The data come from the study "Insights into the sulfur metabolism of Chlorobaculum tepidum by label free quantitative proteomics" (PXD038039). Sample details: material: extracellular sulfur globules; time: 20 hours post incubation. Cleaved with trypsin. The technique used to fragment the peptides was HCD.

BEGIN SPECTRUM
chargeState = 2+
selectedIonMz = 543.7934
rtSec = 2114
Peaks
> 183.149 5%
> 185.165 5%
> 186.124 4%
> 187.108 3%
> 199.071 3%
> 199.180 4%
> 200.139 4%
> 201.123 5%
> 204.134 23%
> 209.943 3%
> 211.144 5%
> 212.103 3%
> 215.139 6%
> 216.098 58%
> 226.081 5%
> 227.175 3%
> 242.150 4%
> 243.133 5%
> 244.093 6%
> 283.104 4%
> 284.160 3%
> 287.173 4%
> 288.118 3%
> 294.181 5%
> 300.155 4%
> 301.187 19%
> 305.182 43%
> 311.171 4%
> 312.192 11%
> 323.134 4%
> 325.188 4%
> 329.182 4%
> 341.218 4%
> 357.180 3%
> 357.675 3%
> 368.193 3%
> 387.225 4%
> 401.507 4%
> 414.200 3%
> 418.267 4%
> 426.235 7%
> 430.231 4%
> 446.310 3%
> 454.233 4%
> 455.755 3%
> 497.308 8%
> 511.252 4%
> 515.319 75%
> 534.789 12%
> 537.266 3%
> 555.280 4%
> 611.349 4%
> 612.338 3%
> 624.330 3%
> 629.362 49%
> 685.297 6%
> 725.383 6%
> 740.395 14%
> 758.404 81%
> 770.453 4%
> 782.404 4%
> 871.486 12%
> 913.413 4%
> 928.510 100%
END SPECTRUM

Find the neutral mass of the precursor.
The expression (m/z − 1.00728) × 2 evaluates to 1085.572 Da.

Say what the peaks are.
204.13 is y2+, 305.18 is y3+, 418.27 is y4+, 515.32 is y5+, 629.36 is y6+, 758.40 is y7+, 871.49 is y8+, 928.51 is y9+, 216.10 is b3+, 329.18 is b4+, 782.40 is b8+, 186.12 is y2-H2O+, 187.11 is y2-NH3+, 287.17 is y3-H2O+, 497.31 is y5-H2O+, 611.35 is y6-H2O+, 612.34 is y6-NH3+, 740.40 is y7-H2O+, 455.76 is y9-H2O++, 311.17 is b4-H2O+, 301.19 is a4+, 534.79 is parent-H2O++, 183.15 is internal PL-CO, 211.14 is internal PL, 212.10 is internal NP, 215.14 is internal LT, 226.08 is internal EN-H2O, 242.15 is internal AGL, 243.13 is internal LE, 244.09 is internal EN, 294.18 is internal PLT-H2O, 300.16 is internal GLE, 312.19 is internal PLT, 325.19 is internal NPL, 357.18 is internal LEN, 414.20 is internal GLEN, 426.24 is internal NPLT, 454.23 is internal LENP

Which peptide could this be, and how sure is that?
SAGLENPLTGK
Est. probability: 0.99

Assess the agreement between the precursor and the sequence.
The error is +0.5 ppm, given a calculated m/z of 543.7931.

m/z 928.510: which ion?
m/z 928.510, ion y9+, the last 9 residues (GLENPLTGK), charge 1+.

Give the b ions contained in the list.
b3, b4 and b8.

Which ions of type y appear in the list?
y2, y3, y4, y5, y6, y7, y8 and y9.